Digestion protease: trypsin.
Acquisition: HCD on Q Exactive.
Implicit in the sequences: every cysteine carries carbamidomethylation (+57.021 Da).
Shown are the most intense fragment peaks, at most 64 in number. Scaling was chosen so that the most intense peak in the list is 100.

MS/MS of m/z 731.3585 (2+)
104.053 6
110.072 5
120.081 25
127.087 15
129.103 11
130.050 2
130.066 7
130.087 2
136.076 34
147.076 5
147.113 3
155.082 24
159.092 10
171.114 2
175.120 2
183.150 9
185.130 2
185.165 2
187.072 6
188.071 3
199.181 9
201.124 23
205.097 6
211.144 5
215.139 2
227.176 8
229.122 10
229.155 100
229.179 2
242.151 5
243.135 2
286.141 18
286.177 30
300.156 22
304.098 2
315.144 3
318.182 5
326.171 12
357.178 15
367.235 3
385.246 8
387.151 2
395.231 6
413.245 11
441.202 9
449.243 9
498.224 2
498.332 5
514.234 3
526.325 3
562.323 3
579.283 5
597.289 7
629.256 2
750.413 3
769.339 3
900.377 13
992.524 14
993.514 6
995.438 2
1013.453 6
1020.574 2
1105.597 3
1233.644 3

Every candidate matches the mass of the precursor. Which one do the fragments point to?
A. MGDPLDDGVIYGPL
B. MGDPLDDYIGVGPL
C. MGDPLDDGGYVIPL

Answer: A
Matching the b and y ions to the spectrum gives 9 for A, 6 for B and 4 for C.

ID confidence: 99%
Marked peaks:
104.053  M immonium
136.076  Y immonium
211.144  y2-H2O
229.155  y2
286.177  y3
304.098  b3
326.171  internal-DPL
387.151  internal-DDGV
441.202  internal-DPLD
449.243  y4
498.224  internal-PLDDG
514.234  b5
562.323  y5
597.289  internal-PLDDGV
629.256  b6
900.377  b9
995.438  b10-H2O
1013.453  b10